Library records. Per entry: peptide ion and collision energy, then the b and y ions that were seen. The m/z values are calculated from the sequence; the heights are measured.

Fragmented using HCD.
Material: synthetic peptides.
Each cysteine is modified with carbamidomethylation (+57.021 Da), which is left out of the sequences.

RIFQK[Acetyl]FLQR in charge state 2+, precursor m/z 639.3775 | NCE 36
175.119	100	y(1)
270.192	7	b(2)
303.178	9	y(2)
358.216	39	b(5)^2+
416.262	10	y(3)
417.261	12	b(3)
431.251	3	y(6)^2+
431.750	2	b(6)^2+
545.319	30	b(4)
563.330	21	y(4)
715.425	55	b(5)
733.436	22	y(5)
861.494	27	y(6)
862.493	68	b(6)
975.577	49	b(7)
1008.562	74	y(7)
1103.636	36	b(8)
1121.647	63	y(8)

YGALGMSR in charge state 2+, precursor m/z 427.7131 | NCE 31
175.119	28	y(1)
221.092	79	b(2)
262.151	6	y(2)
282.152	2	y(5)^2+
292.129	35	b(3)
393.191	8	y(3)
450.213	90	y(4)
563.297	54	y(5)
634.334	40	y(6)
691.356	100	y(7)

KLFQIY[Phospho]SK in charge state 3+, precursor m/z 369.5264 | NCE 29
147.113	22	y(1)
234.145	36	y(2)
242.186	11	b(2)
389.255	12	b(3)
477.174	100	y(3)
517.313	15	b(4)
590.259	16	y(4)

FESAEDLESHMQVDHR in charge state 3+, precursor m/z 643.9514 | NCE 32
175.119	16	y(1)
277.118	37	b(2)
312.178	100	y(2)
364.150	6	b(3)
427.205	7	y(3)
461.719	5	y(7)^2+
505.235	9	y(8)^2+
526.273	6	y(4)
569.757	6	y(9)^2+
626.299	13	y(10)^2+
654.332	11	y(5)
683.812	13	y(11)^2+
748.333	12	y(12)^2+
783.852	10	y(13)^2+
785.372	16	y(6)
809.838	1	b(14)^2+
827.368	51	y(14)^2+
891.889	8	y(15)^2+
922.431	9	y(7)
1009.463	14	y(8)
1138.506	8	y(9)
1251.590	2	y(10)
1366.617	1	y(11)

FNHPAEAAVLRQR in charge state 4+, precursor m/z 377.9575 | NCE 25
175.119	2	y(1)
336.219	5	y(5)^2+
370.884	20	y(10)^3+
371.738	13	y(6)^2+
399.178	7	b(3)
407.256	27	y(7)^2+
416.570	8	y(11)^3+
454.585	28	y(12)^3+
471.778	25	y(8)^2+
507.296	17	y(9)^2+
555.823	100	y(10)^2+
567.267	2	b(5)

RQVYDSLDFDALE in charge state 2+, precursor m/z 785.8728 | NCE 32
148.060	30	y(1)
261.145	50	y(2)
285.167	4	b(2)
332.182	2	y(3)
375.182	4	b(6)^2+
384.235	22	b(3)
431.725	3	b(7)^2+
489.238	15	b(8)^2+
547.299	19	b(4)
620.286	6	b(10)^2+
655.804	3	b(11)^2+
662.326	40	b(5)
749.358	37	b(6)
862.442	43	b(7)
977.469	100	b(8)
1124.537	10	b(9)
1239.564	55	b(10)
1310.601	56	b(11)
1423.685	3	b(12)

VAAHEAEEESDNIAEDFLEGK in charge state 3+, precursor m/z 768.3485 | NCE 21
147.113	1	y(1)
171.113	2	b(2)
204.134	15	y(2)
333.177	11	y(3)
419.203	1	y(7)^2+
446.261	5	y(4)
454.722	3	y(8)^2+
483.712	7	b(9)^2+
508.251	1	b(5)
511.264	3	y(9)^2+
568.285	2	y(10)^2+
579.289	2	b(6)
584.741	14	b(11)^2+
593.329	5	y(5)
625.799	1	y(11)^2+
641.763	59	b(12)^2+
669.315	2	y(12)^2+
698.305	57	b(13)^2+
708.356	20	y(6)
733.836	10	y(13)^2+
798.357	4	y(14)^2+
837.399	35	y(7)
855.858	4	b(16)^2+
908.436	100	y(8)
929.392	3	b(17)^2+
966.416	9	b(9)
985.934	2	b(18)^2+
1021.520	8	y(9)
1050.456	3	b(19)^2+
1053.448	3	b(10)
1135.563	4	y(10)
1168.475	6	b(11)
1250.590	2	y(11)
1282.518	13	b(12)
1337.622	2	y(12)
1395.602	2	b(13)

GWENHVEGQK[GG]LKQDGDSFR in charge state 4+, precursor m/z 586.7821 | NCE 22
244.108	25	b(2)
373.151	2	b(3)
409.219	2	y(3)
412.680	1	y(7)^2+
426.685	2	b(7)^2+
436.562	1	y(10)^3+
476.728	1	y(8)^2+
498.255	3	y(12)^3+
524.246	1	y(4)
533.270	5	y(9)^2+
574.292	1	y(14)^3+
588.620	4	b(14)^3+
619.978	4	y(15)^3+
640.294	2	b(10)^2+
645.970	1	b(16)^3+
654.339	4	y(10)^2+
657.993	14	y(16)^3+
696.295	4	y(6)
696.836	1	b(11)^2+
701.007	100	y(17)^3+
718.368	3	y(11)^2+
723.321	1	b(6)
746.879	7	y(12)^2+
760.884	2	b(12)^2+
811.400	5	y(13)^2+
852.363	2	b(7)
860.934	2	y(14)^2+

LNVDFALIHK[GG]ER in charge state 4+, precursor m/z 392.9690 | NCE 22
175.119	2	y(1)
228.134	20	b(2)
303.847	7	y(6)^3+
304.162	1	y(2)
327.203	6	b(3)
327.526	4	y(7)^3+
342.183	33	y(4)^2+
376.549	5	y(8)^3+
398.725	35	y(5)^2+
442.230	26	b(4)
447.914	4	y(10)^3+
455.267	100	y(6)^2+
485.928	2	y(11)^3+
490.785	67	y(7)^2+
546.299	12	y(3)
564.320	25	y(8)^2+
589.298	18	b(5)
621.833	34	y(9)^2+
660.335	5	b(6)
671.367	2	y(10)^2+
683.358	14	y(4)
796.442	3	y(5)

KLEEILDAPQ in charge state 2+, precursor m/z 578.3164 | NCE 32
147.076	17	y(1)
242.186	2	b(2)
244.129	100	y(2)
315.166	5	y(3)
371.229	2	b(3)
500.271	4	b(4)
613.356	10	b(5)
726.440	8	b(6)
841.467	12	b(7)
912.504	25	b(8)